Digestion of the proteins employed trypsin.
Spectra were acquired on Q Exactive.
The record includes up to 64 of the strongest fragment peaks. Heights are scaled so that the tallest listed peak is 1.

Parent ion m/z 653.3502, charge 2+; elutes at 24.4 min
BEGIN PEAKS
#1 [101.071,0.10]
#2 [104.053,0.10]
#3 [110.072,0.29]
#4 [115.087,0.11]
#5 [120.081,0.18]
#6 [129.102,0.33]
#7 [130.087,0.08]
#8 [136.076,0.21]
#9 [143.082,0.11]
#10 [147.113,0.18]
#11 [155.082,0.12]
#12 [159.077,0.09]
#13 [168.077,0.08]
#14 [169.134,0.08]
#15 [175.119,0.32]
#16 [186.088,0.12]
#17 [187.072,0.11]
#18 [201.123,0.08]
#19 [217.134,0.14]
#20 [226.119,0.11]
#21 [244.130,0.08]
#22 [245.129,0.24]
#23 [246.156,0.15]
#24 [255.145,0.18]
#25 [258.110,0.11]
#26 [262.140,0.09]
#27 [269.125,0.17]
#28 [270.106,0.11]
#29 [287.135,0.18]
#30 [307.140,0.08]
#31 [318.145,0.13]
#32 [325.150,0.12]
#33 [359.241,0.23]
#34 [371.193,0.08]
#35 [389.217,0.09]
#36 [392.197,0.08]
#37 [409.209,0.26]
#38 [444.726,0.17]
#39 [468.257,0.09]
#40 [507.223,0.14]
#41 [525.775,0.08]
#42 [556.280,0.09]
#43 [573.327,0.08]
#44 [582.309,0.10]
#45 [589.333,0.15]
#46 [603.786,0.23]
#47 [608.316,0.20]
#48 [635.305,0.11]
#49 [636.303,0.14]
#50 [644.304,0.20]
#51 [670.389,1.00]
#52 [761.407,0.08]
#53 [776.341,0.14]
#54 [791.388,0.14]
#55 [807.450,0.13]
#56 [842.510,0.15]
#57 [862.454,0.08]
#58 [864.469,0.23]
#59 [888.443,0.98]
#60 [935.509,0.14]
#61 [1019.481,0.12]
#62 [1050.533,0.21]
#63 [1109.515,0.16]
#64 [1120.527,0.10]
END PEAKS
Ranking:
1. AALDAGHPVDLAR, probability 0.99
Formula: C56H92N18O18; Precursor mass error: +1.6 ppm; Share of listed intensity explained: 30%; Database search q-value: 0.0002; Measured neutral mass: 1304.686 Da; Order not fixed by the main ion series: P8-D10
Identified fragments:
BEGIN PEAKS
#1 [101.071,0.10] = ?
#2 [104.053,0.10] = ?
#3 [110.072,0.29] = imm H
#4 [115.087,0.11] = a2+
#5 [120.081,0.18] = ?
#6 [129.102,0.33] = ?
#7 [130.087,0.08] = ?
#8 [136.076,0.21] = ?
#9 [143.082,0.11] = b2+
#10 [147.113,0.18] = ?
#11 [155.082,0.12] = ?
#12 [159.077,0.09] = ?
#13 [168.077,0.08] = ?
#14 [169.134,0.08] = ?
#15 [175.119,0.32] = y1+
#16 [186.088,0.12] = ?
#17 [187.072,0.11] = ?
#18 [201.123,0.08] = ?
#19 [217.134,0.14] = ?
#20 [226.119,0.11] = ?
#21 [244.130,0.08] = ?
#22 [245.129,0.24] = ?
#23 [246.156,0.15] = y2+
#24 [255.145,0.18] = ?
#25 [258.110,0.11] = ?
#26 [262.140,0.09] = ?
#27 [269.125,0.17] = ?
#28 [270.106,0.11] = ?
#29 [287.135,0.18] = ?
#30 [307.140,0.08] = ?
#31 [318.145,0.13] = ?
#32 [325.150,0.12] = ?
#33 [359.241,0.23] = y3+
#34 [371.193,0.08] = b4+
#35 [389.217,0.09] = ?
#36 [392.197,0.08] = ?
#37 [409.209,0.26] = ?
#38 [444.726,0.17] = ?
#39 [468.257,0.09] = y9++
#40 [507.223,0.14] = ?
#41 [525.775,0.08] = y10++
#42 [556.280,0.09] = ?
#43 [573.327,0.08] = ?
#44 [582.309,0.10] = y11++
#45 [589.333,0.15] = ?
#46 [603.786,0.23] = ?
#47 [608.316,0.20] = ?
#48 [635.305,0.11] = ?
#49 [636.303,0.14] = ?
#50 [644.304,0.20] = ?
#51 [670.389,1.00] = y6+
#52 [761.407,0.08] = ?
#53 [776.341,0.14] = ?
#54 [791.388,0.14] = ?
#55 [807.450,0.13] = y7+
#56 [842.510,0.15] = ?
#57 [862.454,0.08] = ?
#58 [864.469,0.23] = y8+
#59 [888.443,0.98] = ?
#60 [935.509,0.14] = y9+
#61 [1019.481,0.12] = ?
#62 [1050.533,0.21] = y10+
#63 [1109.515,0.16] = ?
#64 [1120.527,0.10] = ?
END PEAKS